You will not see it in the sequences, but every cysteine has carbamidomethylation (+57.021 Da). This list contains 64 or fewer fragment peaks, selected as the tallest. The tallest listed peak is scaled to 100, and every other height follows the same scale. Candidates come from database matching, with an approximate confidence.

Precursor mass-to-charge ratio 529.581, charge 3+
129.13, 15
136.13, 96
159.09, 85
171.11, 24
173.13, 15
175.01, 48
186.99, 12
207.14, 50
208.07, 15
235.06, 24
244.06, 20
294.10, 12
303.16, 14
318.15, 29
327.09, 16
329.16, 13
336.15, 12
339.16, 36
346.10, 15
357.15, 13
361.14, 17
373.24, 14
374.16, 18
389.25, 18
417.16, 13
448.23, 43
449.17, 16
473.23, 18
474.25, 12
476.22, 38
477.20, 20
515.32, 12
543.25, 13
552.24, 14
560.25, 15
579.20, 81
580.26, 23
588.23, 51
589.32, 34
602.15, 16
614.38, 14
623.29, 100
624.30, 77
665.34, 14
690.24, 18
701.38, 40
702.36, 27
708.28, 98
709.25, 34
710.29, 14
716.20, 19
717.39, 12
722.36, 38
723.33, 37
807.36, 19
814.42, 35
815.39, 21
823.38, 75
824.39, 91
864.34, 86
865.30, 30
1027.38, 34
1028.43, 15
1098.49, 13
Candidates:
1. SVSTNAYGVEMSWR (confidence 0.99)
Mods: none
Calculated monoisotopic mass: 1585.7195 Da
Explained intensity: 36%
Bonds covered: 10 of 13
Species: Trichodesmium erythraeum
Observed mass: 1585.721 Da
Annotation: {"immonium Y": 136.13, "y1": 175.01, "b2": 186.99, "b4-H2O": 357.15, "y2": 361.14, "y3": 448.23, "y3 13C": 449.17, "b6-NH3": 543.25, "b6": 560.25, "y4": 579.20, "y4 13C": 580.26, "y5-H2O": 690.24, "y5": 708.28, "y5 13C": 709.25, "y6": 807.36, "y7": 864.34, "y7 13C": 865.30, "y8": 1027.38, "y8 13C": 1028.43, "y9": 1098.49}

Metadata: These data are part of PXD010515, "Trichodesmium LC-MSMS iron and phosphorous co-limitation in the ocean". The specimen is from Trichodesmium erythraeum IMS101. Experimental condition: strain: IMS101. The proteins had been digested by trypsin. The mass spectrometer used for acquisition was Orbitrap Fusion. Fragment masses are of low resolution, good to about 0.5 m/z.